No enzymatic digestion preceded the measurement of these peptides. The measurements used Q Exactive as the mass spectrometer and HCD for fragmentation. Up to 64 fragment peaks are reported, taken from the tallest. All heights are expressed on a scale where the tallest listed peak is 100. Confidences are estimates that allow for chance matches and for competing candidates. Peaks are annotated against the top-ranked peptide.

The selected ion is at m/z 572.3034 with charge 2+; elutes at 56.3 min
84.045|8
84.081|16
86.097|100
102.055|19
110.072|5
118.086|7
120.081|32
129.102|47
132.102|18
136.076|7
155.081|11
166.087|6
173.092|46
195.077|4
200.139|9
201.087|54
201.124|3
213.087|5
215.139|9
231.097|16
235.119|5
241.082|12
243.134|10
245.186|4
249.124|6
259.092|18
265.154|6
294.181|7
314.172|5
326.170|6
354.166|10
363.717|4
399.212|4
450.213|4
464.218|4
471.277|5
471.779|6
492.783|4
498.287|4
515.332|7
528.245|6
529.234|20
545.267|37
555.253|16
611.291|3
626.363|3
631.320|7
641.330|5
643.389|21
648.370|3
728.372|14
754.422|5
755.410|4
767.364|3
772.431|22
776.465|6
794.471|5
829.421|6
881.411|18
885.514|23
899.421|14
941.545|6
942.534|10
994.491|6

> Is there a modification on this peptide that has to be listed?
No, none to report.

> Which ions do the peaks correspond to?
y1 132.10; y2 245.19; y4 515.33; y5 643.39; y6 772.43; y7 885.51; b2 259.09; b7 899.42; b7++ 450.21; y5-NH3 626.36; y6-H2O 754.42; y6-NH3 755.41; b2-H2O 241.08; b3-H2O 354.17; b6-H2O 767.36; b7-H2O 881.41; b8-H2O 994.49; a1 102.06; a2 231.10; internal EL-CO 215.14; internal EL 243.13; internal QRN 399.21; imm E-H2O 84.05; imm L/I 86.10

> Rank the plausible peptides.
  EELEQRNIL | 0.99

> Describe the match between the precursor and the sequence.
With a calculated m/z of 572.3039, the error comes to -0.8 ppm.

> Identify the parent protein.
Phosphatase and actin regulator 1 (PHACTR1, Q9C0D0), residues 473 to 481; the same sequence is also encoded elsewhere (other genes: 2).

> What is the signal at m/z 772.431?
m/z 772.431 is y6: the last 6 residues (EQRNIL), charge 1+.

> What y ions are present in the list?
y1, y2, y4, y5, y6 and y7.